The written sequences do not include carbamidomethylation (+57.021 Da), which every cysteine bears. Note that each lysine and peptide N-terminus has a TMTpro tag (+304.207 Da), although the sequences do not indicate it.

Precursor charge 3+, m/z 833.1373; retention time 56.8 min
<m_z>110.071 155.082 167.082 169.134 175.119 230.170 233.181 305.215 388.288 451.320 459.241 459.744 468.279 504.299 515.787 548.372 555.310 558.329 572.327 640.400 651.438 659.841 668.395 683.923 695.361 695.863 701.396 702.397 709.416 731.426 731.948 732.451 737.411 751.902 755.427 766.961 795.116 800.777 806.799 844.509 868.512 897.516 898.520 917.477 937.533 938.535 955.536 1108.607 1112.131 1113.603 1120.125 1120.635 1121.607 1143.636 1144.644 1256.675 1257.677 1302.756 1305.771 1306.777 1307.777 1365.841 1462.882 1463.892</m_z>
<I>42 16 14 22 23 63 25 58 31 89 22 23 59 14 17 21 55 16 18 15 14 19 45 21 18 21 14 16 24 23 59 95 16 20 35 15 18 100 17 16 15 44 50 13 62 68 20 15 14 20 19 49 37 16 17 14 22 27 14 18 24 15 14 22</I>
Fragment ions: y1 +K at 451.320, y6 at 1365.841, y7 +P at 1462.882, y7 2+ at 731.948, b1 +Y at 468.279, b2 +S at 555.310, b3 +I at 668.395, b4 +S at 755.427, b5 +L at 868.512, b4-H2O at 737.411, b6-H3PO4 at 937.533, a3 at 640.400, cleaved tag at 305.215, y7 2+ M+1 at 732.451, b6-H3PO4 M+1 at 938.535, y7 M+1 at 1463.892
Leading candidate: YSISLS(ph)PPEQQKK, 0.99
Mods: phosphorylation on S6
Formula: C91[13C]21H185N20[15N]6O34P
Calculated monoisotopic mass: 2496.3811 Da
Share of listed intensity explained: 38%
Backbone bonds with an ion: 8 of 12
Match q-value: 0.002
From protein: Arf-GAP with coiled-coil, ANK repeat and PH domain-containing protein 2 (ACAP2, Q15057)
Protein positions: 516-528
Taxon: Homo sapiens
Order not shown by the fragments: P8-K12

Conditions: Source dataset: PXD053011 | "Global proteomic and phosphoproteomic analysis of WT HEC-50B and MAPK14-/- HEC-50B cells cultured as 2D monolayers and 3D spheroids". Sample from Homo sapiens. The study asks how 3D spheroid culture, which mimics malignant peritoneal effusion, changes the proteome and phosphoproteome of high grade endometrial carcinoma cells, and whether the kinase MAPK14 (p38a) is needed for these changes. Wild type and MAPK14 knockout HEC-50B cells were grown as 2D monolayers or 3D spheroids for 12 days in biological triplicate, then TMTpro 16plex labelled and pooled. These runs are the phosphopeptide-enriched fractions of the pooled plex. enzyme=trypsin. Instrument: Orbitrap Exploris 480, HCD.